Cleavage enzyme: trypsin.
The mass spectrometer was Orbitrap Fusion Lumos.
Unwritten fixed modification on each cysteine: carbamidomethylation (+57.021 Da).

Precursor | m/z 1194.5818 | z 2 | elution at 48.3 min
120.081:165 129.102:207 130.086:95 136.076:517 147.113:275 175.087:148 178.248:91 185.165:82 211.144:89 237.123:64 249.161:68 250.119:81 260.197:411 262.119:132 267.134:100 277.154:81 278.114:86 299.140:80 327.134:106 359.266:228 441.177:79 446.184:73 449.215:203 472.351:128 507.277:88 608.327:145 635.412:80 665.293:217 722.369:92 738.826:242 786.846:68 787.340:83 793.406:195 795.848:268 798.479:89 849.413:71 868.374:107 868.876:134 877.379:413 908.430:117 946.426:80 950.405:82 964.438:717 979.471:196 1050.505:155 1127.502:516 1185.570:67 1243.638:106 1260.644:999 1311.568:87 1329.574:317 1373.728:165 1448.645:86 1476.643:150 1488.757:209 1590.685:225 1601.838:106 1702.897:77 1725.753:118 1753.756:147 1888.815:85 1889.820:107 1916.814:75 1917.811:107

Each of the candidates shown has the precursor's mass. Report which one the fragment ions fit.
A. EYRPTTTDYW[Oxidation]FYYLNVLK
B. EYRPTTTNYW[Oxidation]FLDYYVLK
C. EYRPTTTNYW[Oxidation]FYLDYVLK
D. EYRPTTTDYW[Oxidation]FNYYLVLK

D, that is, EYRPTTTDYW[Oxidation]FNYYLVLK. In terms of matched b and y ions, the counts are 11 for A, 5 for B, 5 for C and 19 for D.

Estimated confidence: probable
Marked peaks: 147.113 -> y(1); 260.197 -> y(2); 359.266 -> y(3); 472.351 -> y(4); 635.412 -> y(5); 798.479 -> y(6); 449.215 -> b(3); 849.413 -> b(7); 964.438 -> b(8); 1127.502 -> b(9); 1329.574 -> b(10); 665.293 -> b(10)^2; 1476.643 -> b(11); 738.826 -> b(11)^2; 1590.685 -> b(12); 795.848 -> b(12)^2; 1753.756 -> b(13); 877.379 -> b(13)^2; 1916.814 -> b(14); 129.102 -> y(1)-18; 130.086 -> y(1)-17; 946.426 -> b(8)-18; 1311.568 -> b(10)-18; 786.846 -> b(12)-18^2; 787.340 -> b(12)-17^2; 868.374 -> b(13)-18^2; 950.405 -> b(14)-17^2; 1448.645 -> a(11); 1725.753 -> a(13); 1888.815 -> a(14); 1185.570 -> precursor-18^2; 249.161 -> int YL-28; 250.119 -> int NY-28; 262.119 -> int FN; 277.154 -> int YL; 278.114 -> int NY; 299.140 -> int YY-28; 327.134 -> int YY; 441.177 -> int NYY; 120.081 -> F immonium; 136.076 -> Y immonium; 868.876 -> b(13)-18^2 isotope; 1889.820 -> a(14) isotope; 1917.811 -> b(14) isotope